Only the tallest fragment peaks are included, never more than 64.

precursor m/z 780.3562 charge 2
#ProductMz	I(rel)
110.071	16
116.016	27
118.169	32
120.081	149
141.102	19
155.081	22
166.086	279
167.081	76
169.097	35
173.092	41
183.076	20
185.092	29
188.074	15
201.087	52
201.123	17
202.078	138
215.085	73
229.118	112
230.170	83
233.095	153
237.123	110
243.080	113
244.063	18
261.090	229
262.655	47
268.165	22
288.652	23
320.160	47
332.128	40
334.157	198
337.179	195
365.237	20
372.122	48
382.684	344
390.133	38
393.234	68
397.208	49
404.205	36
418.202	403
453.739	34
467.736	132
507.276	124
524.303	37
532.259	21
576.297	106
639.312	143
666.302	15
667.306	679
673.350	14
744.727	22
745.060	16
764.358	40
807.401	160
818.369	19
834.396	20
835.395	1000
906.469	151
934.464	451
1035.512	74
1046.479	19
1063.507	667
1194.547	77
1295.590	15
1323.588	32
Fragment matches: 166.086 (y1 +F); 237.123 (y2 +A); 393.234 (b1 +(tmt)-Y); 507.276 (b2 +N); 667.306 (b3 +C(cam)); 764.358 (b4 +P); 835.395 (b5 +A); 934.464 (b6 +V); 1063.507 (b7 +E); 1194.547 (b8 +M); 1323.588 (b9 +E); 818.369 (b5-NH3); 1046.479 (b7-NH3); 365.237 (a1); 639.312 (a3); 807.401 (a5); 906.469 (a6); 1035.512 (a7); 1295.590 (a9); 141.102 (int PA-CO); 169.097 (int PA); 173.092 (int EA-CO); 183.076 (int EA-H2O); 201.087 (int EA); 201.123 (int VE-CO); 229.118 (int VE); 233.095 (int EM-CO); 243.080 (int EM-H2O); 261.090 (int EM); 268.165 (int PAV); 332.128 (int MEA); 372.122 (int EME-H2O); 390.133 (int EME); 397.208 (int PAVE); 120.081 (immonium F); 230.170 (tag ion)
First choice: (tmt)-YNC(cam)PAVEMEAF
How sure: firm, 99%
Modifications: a TMT 6/10/11-plex tag on the N-terminus and carbamidomethylation on C3; Molecular formula: C66[13C]4H103N14[15N]O21S2; Matched intensity: 71%; Bonds covered: 10 of 10; Precursor neutral mass: 1558.698 Da; Specificity: one end was not made by the enzyme

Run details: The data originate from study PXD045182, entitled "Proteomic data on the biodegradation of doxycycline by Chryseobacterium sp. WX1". Organism(s): Chryseobacterium sp. P567. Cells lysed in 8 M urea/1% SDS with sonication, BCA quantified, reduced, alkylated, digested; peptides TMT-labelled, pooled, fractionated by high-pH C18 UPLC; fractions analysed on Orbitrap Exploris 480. Sample details: strain: WX1; material: cells; time: 24 h; medium: doxycycline degradation medium. The protease here was trypsin. The instrument in this experiment was Orbitrap Exploris 480; ions were fragmented by HCD.